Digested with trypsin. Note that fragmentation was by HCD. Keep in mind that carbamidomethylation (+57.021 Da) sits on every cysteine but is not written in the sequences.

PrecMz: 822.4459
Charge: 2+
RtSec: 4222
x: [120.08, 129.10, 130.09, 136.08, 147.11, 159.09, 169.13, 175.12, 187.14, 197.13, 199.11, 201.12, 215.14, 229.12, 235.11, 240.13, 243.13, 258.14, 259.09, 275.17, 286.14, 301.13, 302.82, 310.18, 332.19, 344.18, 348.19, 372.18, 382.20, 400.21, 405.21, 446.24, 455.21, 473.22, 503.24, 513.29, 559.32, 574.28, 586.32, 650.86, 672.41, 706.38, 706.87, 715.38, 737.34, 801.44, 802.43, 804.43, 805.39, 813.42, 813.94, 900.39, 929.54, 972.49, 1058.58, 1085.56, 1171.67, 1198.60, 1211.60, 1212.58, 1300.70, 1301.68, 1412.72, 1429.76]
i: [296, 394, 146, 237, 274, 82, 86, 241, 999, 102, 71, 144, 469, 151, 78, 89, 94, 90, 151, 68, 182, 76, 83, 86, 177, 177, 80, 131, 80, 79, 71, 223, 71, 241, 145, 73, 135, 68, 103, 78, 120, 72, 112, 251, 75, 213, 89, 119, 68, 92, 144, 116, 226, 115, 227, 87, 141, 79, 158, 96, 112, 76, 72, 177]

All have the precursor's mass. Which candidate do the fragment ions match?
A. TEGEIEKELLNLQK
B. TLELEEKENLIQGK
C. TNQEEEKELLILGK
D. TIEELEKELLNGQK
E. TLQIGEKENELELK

(D)
Matching b and y ions: 2 for A, 14 for B, 2 for C, 19 for D and 5 for E.

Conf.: 99%
Ion assignments: 129.10 y1-H2O, 130.09 y1-NH3, 147.11 y1, 187.14 a2, 197.13 b2-H2O, 215.14 b2, 243.13 internal IE, 258.14 y2-NH3, 259.09 internal EE, 275.17 y2, 332.19 y3, 344.18 b3, 372.18 internal IEE, 446.24 y4, 455.21 b4-H2O, 473.22 b4, 559.32 y5, 650.86 y11^2+, 672.41 y6, 706.38 y12-H2O^2+, 706.87 y12-NH3^2+, 715.38 y12^2+, 801.44 y7, 813.94 prec-NH3^2+, 929.54 y8, 972.49 b8, 1058.58 y9, 1085.56 b9, 1171.67 y10, 1300.70 y11, 1412.72 y12-NH3, 1429.76 y12